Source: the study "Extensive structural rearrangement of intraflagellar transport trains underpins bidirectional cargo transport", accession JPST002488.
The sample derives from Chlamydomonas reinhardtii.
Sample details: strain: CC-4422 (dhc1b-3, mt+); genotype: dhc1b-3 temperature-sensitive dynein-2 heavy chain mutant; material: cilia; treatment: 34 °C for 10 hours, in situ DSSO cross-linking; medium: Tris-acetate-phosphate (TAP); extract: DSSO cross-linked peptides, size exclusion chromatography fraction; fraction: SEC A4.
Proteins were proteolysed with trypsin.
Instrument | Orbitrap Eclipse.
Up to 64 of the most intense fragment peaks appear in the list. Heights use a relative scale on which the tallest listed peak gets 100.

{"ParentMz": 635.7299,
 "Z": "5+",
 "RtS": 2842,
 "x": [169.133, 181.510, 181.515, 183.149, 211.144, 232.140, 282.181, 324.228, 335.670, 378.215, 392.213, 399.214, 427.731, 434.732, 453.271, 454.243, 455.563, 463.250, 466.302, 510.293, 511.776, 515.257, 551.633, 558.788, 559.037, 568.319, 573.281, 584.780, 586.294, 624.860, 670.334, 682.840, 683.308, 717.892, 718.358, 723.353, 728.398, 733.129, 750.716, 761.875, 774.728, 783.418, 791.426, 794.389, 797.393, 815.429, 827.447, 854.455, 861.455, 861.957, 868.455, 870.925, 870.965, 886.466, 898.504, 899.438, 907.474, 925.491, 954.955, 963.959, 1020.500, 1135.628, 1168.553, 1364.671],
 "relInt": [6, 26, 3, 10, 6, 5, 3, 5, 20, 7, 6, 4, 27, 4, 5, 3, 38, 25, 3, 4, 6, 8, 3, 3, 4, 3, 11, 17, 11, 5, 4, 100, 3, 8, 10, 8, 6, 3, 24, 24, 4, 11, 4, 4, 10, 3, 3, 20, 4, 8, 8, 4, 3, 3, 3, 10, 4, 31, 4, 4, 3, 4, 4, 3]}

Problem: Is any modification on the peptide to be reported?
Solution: Yes. Mods: carbamidomethylation on C22.

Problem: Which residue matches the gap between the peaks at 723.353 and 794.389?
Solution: The residue mass of alanine (A) is 71.037, which matches the gap of 71.036.

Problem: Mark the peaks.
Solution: 232.140 = y2; 515.257 = y5; 586.294 = y6; 723.353 = y7; 794.389 = y8; 907.474 = y9; 454.243 = y9(2+); 1168.553 = y11; 584.780 = y11(2+); 1364.671 = y13; 682.840 = y13(2+); 455.563 = y13(3+); 718.358 = y14(2+); 761.875 = y15(2+); 797.393 = y16(2+); 870.925 = y17(2+); 899.438 = y18(2+); 963.959 = y19(2+); 1020.500 = y20(2+); 750.716 = y22(3+); 573.281 = b5; 670.334 = b6; 335.670 = b6(2+); 783.418 = b7; 392.213 = b7(2+); 854.455 = b8; 427.731 = b8(2+); 925.491 = b9; 463.250 = b9(2+); 511.776 = b10(2+); 1135.628 = b11; 568.319 = b11(2+); 624.860 = b12(2+); 717.892 = b14(2+); 791.426 = b15(2+); 954.955 = y19-18(2+); 861.455 = b17-18(2+); 183.149 = PL-28 internal; 211.144 = PL internal; 282.181 = PLA internal; 324.228 = PLL internal; 453.271 = PLLE internal; 510.293 = PLLEG internal; 861.957 = b17-18(2+) isotope

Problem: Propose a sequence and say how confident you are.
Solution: VRMGEPLAAPLLEGFASAPVTC(cam)LAHAGPEGR (prob. 0.99)

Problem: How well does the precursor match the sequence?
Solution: Calc. m/z 635.7296, error +0.5 ppm.

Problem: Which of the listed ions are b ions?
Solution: b5, b6, b7, b8, b9, b10, b11, b12, b14 and b15.

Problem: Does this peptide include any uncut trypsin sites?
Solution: Yes, 1; the enzyme did not cut after R2.